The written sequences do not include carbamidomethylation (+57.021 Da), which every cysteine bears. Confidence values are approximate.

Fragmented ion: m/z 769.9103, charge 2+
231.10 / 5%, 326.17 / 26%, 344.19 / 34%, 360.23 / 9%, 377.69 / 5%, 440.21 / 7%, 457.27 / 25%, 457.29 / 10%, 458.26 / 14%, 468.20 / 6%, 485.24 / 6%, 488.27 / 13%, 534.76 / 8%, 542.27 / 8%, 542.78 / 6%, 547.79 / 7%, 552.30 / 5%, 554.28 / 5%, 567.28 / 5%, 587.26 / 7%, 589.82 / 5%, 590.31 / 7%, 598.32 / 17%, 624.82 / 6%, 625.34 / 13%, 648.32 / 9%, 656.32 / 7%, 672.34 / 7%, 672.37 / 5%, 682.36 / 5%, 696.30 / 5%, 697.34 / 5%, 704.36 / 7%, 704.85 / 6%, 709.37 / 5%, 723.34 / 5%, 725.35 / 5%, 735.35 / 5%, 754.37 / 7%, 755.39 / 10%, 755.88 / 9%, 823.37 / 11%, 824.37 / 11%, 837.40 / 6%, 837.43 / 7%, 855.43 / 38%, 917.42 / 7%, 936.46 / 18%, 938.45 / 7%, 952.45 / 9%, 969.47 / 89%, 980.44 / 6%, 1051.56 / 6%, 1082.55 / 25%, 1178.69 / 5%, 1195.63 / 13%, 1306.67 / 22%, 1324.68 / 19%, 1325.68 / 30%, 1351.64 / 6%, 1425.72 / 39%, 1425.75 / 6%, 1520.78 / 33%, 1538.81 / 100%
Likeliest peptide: LTEIINTEHQNVK - 99%
Modifications: none
Matched intensity: 66%
Backbone bonds with an ion: 10 of 12
Protein match: Glycerol-3-phosphate dehydrogenase [NAD(+)] (gpd1c, A0A8D0AR34)
Order not shown by the fragments: N11-K13
Annotation: {"y(3)": 360.23, "y(4)": 488.27, "y(5)": 625.34, "y(6)++": 377.69, "y(7)": 855.43, "y(8)": 969.47, "y(8)++": 485.24, "y(9)": 1082.55, "y(10)": 1195.63, "y(10)++": 598.32, "y(11)": 1324.68, "y(12)": 1425.72, "b(3)": 344.19, "b(4)": 457.27, "b(9)": 1051.56, "b(10)++": 590.31, "y(7)-H2O": 837.43, "y(8)-NH3": 952.45, "y(10)-NH3++": 589.82, "y(11)-H2O": 1306.67, "y(12)-H2O++": 704.36, "y(12)-NH3++": 704.85, "b(3)-H2O": 326.17, "prec": 1538.81, "int TE": 231.10, "y(11) 13C": 1325.68}

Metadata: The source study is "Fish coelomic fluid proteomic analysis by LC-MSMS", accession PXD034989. The proteins underwent trypsin digestion. Tandem mass spectra were obtained on timsTOF Pro.